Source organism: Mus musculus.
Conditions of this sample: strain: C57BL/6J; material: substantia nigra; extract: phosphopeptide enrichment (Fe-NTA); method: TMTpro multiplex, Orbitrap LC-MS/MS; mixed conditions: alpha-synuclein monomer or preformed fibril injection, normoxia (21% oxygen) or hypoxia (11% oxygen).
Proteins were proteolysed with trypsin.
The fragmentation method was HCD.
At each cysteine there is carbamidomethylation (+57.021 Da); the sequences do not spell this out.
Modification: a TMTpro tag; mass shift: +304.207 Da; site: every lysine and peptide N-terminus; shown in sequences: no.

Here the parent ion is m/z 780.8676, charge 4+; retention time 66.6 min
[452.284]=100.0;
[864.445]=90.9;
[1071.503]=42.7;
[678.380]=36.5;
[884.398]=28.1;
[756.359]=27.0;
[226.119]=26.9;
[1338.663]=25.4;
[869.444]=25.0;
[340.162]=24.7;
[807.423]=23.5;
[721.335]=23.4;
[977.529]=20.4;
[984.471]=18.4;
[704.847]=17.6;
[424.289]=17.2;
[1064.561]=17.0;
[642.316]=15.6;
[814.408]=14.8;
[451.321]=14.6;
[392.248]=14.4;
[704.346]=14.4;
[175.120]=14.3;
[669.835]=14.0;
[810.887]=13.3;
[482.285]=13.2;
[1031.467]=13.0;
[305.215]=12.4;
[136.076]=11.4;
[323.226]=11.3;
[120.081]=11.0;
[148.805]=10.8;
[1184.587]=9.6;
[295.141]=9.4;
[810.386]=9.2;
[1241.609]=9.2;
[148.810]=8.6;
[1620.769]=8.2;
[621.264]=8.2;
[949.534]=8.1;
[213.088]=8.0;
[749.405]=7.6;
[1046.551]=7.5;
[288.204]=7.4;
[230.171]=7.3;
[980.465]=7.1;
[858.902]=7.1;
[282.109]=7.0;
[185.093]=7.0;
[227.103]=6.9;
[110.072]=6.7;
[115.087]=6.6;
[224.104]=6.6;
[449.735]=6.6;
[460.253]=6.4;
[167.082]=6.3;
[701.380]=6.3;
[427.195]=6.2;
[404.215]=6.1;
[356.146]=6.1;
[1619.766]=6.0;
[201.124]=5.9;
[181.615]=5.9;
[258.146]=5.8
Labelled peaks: 110.072 immonium H, 120.081 immonium F, 167.082 int. SP-H2O, 175.120 y1+, 185.093 int. SP, 201.124 int. IS, 213.088 int. PD, 226.119 int. PQ, 227.103 int. PE, 258.146 int. GIS, 288.204 y2+, 305.215 cleaved tag, 340.162 int. PQN, 356.146 int. PEE, 424.289 a1+, 427.195 int. SPQN, 452.284 b1+, 482.285 y4+, 642.316 y5+, 669.835 y12++, 678.380 b3+, 704.346 y13-H3PO4++, 704.847 y13-H3PO4++ M+1, 756.359 y6+, 807.423 b4+, 810.386 y15-H3PO4++, 810.887 y15-H3PO4++ M+1, 864.445 b5+, 869.444 y7+, 949.534 a6+, 977.529 b6+, 984.471 y8+, 1046.551 b7-H2O+, 1064.561 b7+, 1071.503 y9+, 1184.587 y10+, 1241.609 y11+, 1338.663 y12+, 1619.766 y15-H3PO4+, 1620.769 y15-H3PO4+ M+1
Interpretation: FPEEGISPQNPDS(+79.97)PGLSDLNCGHLR
How sure: 0.99
Molecular formula: C124[13C]7H204N35[15N]2O47PS | Mass error: +2.2 ppm | Share of listed intensity explained: 75% | Observed mass: 3119.441 Da | Residues whose order the peaks leave open: P2-E3, P8-S13, G22-H23